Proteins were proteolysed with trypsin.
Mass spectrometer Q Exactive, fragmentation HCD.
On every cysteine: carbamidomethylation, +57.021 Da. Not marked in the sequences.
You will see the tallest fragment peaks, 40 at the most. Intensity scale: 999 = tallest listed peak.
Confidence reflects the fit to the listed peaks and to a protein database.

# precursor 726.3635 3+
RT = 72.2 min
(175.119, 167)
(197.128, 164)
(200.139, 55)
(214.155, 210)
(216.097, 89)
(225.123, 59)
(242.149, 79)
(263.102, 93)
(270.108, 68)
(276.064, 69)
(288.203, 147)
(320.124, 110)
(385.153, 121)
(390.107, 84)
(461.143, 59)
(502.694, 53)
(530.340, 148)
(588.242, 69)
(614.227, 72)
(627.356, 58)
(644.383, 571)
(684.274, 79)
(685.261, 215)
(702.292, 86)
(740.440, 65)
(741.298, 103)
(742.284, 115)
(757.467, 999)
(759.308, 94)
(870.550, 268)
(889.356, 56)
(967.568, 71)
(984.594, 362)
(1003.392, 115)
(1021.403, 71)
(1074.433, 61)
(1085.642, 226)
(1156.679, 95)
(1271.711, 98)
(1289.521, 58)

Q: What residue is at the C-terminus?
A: It is arginine (R).

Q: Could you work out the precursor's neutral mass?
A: Computed: 2176.069 Da. Method: (m/z − 1.00728) × 3.

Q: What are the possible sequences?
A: QLCDNAGFDATNILNK(+114.04)LR (prob. 0.99)

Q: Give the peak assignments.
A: y1 (175.119), a2 (214.155), int. TN (216.097), b2-NH3 (225.123), b2 (242.149), int. FD (263.102), int. CD (276.064), y2 (288.203), int. GFD (320.124), b3-NH3 (385.153), int. CDN (390.107), int. CDNA (461.143), y3 (530.340), b5-NH3 (614.227), y4-NH3 (627.356), y4 (644.383), b6-H2O (684.274), b6-NH3 (685.261), b6 (702.292), y5-NH3 (740.440), b7-H2O (741.298), b7-NH3 (742.284), y5 (757.467), b7 (759.308), y6 (870.550), b8-NH3 (889.356), y7-NH3 (967.568), y7 (984.594), b9-H2O (1003.392), b9 (1021.403), b10-H2O (1074.433), y8 (1085.642), y9 (1156.679), y10 (1271.711), b12-H2O (1289.521)

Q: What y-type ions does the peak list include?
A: y1, y2, y3, y4, y5, y6, y7, y8, y9 and y10.

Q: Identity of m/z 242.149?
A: The peak at m/z 242.149 is assigned to b2, which represents the first 2 residues (QL), charge 1+.